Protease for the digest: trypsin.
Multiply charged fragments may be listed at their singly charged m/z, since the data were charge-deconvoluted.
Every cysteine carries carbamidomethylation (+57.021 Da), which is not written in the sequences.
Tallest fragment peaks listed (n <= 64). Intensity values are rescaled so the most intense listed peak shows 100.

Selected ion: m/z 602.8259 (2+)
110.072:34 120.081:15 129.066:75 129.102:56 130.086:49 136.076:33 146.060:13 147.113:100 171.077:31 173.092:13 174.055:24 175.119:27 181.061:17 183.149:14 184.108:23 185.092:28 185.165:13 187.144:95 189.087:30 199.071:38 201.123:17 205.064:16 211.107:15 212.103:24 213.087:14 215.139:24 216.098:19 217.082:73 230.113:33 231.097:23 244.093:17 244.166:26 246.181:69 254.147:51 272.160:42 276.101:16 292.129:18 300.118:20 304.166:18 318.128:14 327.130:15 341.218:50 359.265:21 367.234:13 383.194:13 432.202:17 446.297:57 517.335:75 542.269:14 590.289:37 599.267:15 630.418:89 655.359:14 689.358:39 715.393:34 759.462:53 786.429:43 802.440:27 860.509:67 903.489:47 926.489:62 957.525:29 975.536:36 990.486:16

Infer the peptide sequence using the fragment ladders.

The precursor ion (m/z 602.8259, charge 2+) has a neutral mass of 1203.637 Da.

The y ions, taken from the C-terminus, build up from water plus a proton (19.018):
y1 147.113: +128.095 = K
y2 246.181: +99.068 = V
y3 359.265: +113.084 = L/I
y4 446.297: +87.032 = S
y5 517.335: +71.038 = A
y6 630.418: +113.083 = L/I
y7 759.462: +129.044 = E
y8 860.509: +101.047 = T
y9 975.536: +115.027 = D
Last y ion to MH+: 229.11 = maybe Q + T; order not shown

From the N-terminus, the b series, with one proton (1.007) as its origin:
b ion 129.066: +128.059 = maybe Q, or A + G; order not shown
b ion 230.113: +101.047 = T

Reading, N- to C-terminus: (128.059 Da)TDTELASLVK (unresolved stretches are given as masses). L = Leu or Ile.

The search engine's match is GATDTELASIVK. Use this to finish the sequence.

GA accounts for the 128.059 gap (calc. 128.059).
The peptide's calculated mass is 1203.635 Da.

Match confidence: firm, 99%
Peak identities: 129.066 = b2, 129.102 = y1-H2O, 130.086 = y1-NH3, 147.113 = y1, 212.103 = b3-H2O, 230.113 = b3, 246.181 = y2, 272.160 = internal LAS, 300.118 = internal TDT-H2O, 318.128 = internal TDT, 327.130 = b4-H2O, 359.265 = y3, 446.297 = y4, 517.335 = y5, 630.418 = y6, 759.462 = y7, 860.509 = y8, 957.525 = y9-H2O, 975.536 = y9